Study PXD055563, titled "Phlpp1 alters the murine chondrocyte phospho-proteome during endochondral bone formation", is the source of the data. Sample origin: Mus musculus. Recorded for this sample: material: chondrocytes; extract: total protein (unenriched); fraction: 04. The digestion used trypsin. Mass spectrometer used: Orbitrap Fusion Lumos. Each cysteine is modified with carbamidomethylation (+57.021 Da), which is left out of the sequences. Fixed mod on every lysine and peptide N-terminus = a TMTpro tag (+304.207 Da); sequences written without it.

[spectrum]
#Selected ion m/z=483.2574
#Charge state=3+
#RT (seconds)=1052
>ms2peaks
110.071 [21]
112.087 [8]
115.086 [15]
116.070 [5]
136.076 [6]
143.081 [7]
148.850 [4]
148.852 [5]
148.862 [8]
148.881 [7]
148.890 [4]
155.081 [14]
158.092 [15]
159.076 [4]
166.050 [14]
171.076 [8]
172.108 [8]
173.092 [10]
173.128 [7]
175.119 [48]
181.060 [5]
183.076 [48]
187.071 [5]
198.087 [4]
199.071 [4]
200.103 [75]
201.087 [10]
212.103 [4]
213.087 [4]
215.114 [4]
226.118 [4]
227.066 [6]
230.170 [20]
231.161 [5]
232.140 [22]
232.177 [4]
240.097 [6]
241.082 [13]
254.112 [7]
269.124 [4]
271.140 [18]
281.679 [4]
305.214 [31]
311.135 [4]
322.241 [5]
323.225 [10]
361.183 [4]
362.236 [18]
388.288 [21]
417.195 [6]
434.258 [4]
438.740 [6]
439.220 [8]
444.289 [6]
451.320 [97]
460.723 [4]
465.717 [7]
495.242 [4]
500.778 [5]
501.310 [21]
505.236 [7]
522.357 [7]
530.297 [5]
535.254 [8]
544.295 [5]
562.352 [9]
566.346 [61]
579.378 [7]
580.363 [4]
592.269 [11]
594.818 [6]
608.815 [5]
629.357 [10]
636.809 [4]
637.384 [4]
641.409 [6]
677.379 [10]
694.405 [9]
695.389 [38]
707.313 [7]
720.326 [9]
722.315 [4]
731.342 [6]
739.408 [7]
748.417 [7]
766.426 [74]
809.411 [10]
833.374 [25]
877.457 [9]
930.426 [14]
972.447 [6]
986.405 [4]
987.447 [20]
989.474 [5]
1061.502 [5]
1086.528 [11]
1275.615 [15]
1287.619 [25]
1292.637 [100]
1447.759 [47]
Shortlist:
1. RGPP(ox)GASGSEGR	0.90
Mods: oxidation on P4
Elemental formula: C52[13C]7H99N19[15N]2O21
Calculated mass: 1446.7500 Da
Bond coverage: 10 of 11
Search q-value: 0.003
Source protein: Collagen alpha-1(XI) chain (Col11a1, Q61245)
Explained peaks:
175.119	y1
1447.759	precursor
305.214	whole tag
833.374	y9
232.140	y2
501.310	b2-NH3
987.447	y11
158.092	y1-NH3
930.426	y10
592.269	y6
720.326	y8
112.087	R-NH3 immonium
465.717	y10++
505.236	y5
417.195	y9++
544.295	b9++
608.815	b10++
500.778	b8++
231.161	b1++
215.114	y2-NH3
361.183	y3